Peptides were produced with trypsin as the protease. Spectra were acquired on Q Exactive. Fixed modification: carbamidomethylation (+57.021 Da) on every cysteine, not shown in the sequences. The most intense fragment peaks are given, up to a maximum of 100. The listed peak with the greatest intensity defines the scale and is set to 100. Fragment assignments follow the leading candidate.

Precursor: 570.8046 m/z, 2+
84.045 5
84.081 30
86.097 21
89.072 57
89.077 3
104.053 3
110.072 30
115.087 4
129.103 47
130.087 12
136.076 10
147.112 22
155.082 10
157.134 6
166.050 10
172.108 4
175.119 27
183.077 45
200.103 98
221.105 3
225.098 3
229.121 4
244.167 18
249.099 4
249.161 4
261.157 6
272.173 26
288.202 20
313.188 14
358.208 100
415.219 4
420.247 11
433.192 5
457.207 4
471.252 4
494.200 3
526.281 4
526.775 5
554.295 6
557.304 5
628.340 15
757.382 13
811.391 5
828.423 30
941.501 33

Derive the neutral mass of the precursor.
Using (m/z − 1.00728) × 2, the mass is 1139.595 Da.

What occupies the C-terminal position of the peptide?
K, that is, lysine.

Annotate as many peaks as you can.
147.11 (y1), 420.25 (y4), 557.30 (y5), 628.34 (y6), 757.38 (y7), 828.42 (y8), 941.50 (y9), 471.25 (y9^2+), 200.10 (b2), 313.19 (b3), 129.10 (y1-H2O), 130.09 (y1-NH3), 811.39 (y8-NH3), 526.28 (y10-H2O^2+), 526.78 (y10-NH3^2+), 183.08 (b2-NH3), 172.11 (a2), 225.10 (internal-HS), 84.05 (Imm-E-H2O), 84.08 (Imm-K-NH3), 86.10 (Imm-L/I), 110.07 (Imm-H)

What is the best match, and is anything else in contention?
1. AQLAEAHSSVK: 99%

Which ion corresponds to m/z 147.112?
The identity of the m/z 147.112 peak is y1: the last residue (K), charge 1+.

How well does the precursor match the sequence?
The error is +1.0 ppm relative to the theoretical m/z of 570.8040.

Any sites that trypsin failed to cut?
No missed sites.

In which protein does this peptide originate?
Phospholipid-transporting ATPase IF (Atp11b, Q6DFW5), residues 1104 to 1114.